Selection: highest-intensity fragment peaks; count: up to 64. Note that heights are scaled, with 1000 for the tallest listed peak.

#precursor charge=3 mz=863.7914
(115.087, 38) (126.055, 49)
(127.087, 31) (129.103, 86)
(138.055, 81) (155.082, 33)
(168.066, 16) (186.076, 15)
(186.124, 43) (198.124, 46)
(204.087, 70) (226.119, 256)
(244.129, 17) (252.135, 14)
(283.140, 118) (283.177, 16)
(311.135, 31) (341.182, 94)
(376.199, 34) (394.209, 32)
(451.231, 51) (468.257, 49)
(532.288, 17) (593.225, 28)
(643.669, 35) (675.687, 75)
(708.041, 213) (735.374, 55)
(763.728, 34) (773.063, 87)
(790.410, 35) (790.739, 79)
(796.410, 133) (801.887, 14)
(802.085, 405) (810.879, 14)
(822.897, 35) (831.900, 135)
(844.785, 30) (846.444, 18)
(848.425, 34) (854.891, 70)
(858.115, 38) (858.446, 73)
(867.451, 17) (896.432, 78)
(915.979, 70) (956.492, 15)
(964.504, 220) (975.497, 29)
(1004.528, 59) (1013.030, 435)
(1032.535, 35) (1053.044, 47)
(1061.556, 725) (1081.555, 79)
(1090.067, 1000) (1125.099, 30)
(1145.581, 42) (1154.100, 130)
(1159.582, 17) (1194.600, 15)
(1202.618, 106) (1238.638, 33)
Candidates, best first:
1) GKPQGPPPPPQGGRPHRPPQGQPPQ | 0.99
Modifications: none
Error: +2.0 ppm
Bonds covered: 14 of 24
Protein match: Basic salivary proline-rich protein 3 (PRB3, Q04118)
Protein positions: 327-351
Organism: Homo sapiens
Observed mass: 2588.352 Da
Order not fixed by the main ion series: P10-R14, P15-H16, P18-Q22, P24-Q25
Fragment matches: 244.129 -> y2, 341.182 -> y3, 848.425 -> y8, 1004.528 -> y9, 1238.638 -> y11, 867.451 -> y16²⁺, 915.979 -> y17²⁺, 964.504 -> y18²⁺, 1013.030 -> y19²⁺, 1061.556 -> y20²⁺, 1090.067 -> y21²⁺, 1154.100 -> y22²⁺, 1202.618 -> y23²⁺, 802.085 -> y23³⁺, 844.785 -> y24³⁺, 186.124 -> b2, 283.177 -> b3, 468.257 -> b5, 1125.099 -> b22²⁺, 1053.044 -> y20-NH3²⁺, 1081.555 -> y21-NH3²⁺, 1145.581 -> y22-NH3²⁺, 394.209 -> b4-NH3, 451.231 -> b5-NH3, 226.119 -> b5-NH3²⁺, 532.288 -> b11-H2O²⁺, 858.115 -> precursor-NH3³⁺, 127.087 -> internal-GP-CO, 155.082 -> internal-GP, 252.135 -> internal-GPP, 283.140 -> internal-PQG, 858.446 -> precursor-NH3³⁺ iso1

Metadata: Taxon: Homo sapiens. Sample conditions: material: stimulated saliva; extract: LysC and trypsin digest; method: nano-LC C18 reversed phase, Q Exactive HF, top12 DDA HCD. Fragmented by HCD.